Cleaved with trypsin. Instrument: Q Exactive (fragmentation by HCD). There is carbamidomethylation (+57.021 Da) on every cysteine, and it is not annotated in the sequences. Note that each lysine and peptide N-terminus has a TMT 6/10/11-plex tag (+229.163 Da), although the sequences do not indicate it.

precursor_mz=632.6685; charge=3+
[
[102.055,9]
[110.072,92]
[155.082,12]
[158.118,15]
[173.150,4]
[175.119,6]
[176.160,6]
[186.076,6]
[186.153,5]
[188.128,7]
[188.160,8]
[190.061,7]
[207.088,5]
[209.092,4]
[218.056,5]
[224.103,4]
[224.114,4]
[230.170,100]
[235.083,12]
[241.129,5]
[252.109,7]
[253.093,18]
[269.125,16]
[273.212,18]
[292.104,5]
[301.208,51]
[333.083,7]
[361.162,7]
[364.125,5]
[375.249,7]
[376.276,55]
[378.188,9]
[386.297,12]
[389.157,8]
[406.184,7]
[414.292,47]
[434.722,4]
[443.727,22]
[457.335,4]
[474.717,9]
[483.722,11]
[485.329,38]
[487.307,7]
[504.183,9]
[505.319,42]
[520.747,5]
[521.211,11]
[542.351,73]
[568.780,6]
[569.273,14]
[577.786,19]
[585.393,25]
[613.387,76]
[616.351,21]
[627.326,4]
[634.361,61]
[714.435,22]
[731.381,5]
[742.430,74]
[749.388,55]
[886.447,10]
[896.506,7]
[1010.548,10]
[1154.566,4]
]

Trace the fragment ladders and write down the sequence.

The precursor appears at m/z 632.6685 with charge 3+; its neutral mass is 1894.984 Da.

y ladder, starting at 19.018 for water plus a proton, read from the C-terminus:
y1 376.276: +357.258 = K(+229.16)
y2 505.319: +129.043 = E
y3 634.361: +129.042 = E
y4 749.388: +115.027 = D
y5 886.447: +137.059 = H
y? 1154.566: +268.119 = a gap that could be H + M
MH+ minus the last y ion: 741.42 = an unread stretch

b ladder as read from the N-terminus, with a proton (1.007) as the base:
b1 301.208: +300.201 = A with the terminal +229.16
b2 414.292: +113.084 = L/I
b3 485.329: +71.037 = A
b4 542.351: +57.022 = G
b5 613.387: +71.036 = A
b6 742.430: +129.043 = E
b8 896.506: +154.076 = a gap that could be G + P
b9 1010.548: +114.042 = N

Partial sequence: ALAGAE<gap 154.076>NHDEEK. Mass does not tell L from I, so L stands for either.

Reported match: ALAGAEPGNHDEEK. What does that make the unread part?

- PG: calculated 154.074, observed 154.076
Its calculated mass is 1894.979 Da, and the precursor gives 1894.984.

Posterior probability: 99%
Assignments: 376.276 y1; 505.319 y2; 634.361 y3; 749.388 y4; 886.447 y5; 443.727 y5²⁺; 1154.566 y8; 577.786 y8²⁺; 301.208 b1; 414.292 b2; 485.329 b3; 542.351 b4; 613.387 b5; 742.430 b6; 896.506 b8; 1010.548 b9; 487.307 y2-H2O; 616.351 y3-H2O; 731.381 y4-H2O; 434.722 y5-H2O²⁺; 520.747 y7-NH3²⁺; 568.780 y8-H2O²⁺; 569.273 y8-NH3²⁺; 273.212 a1; 386.297 a2; 457.335 a3; 585.393 a5; 714.435 a6; 155.082 internal-PG; 224.114 internal-NH-CO; 252.109 internal-NH; 253.093 internal-HD; 269.125 internal-PGN; 406.184 internal-PGNH; 521.211 internal-PGNHD; 102.055 E immonium; 110.072 H immonium; 230.170 tag ion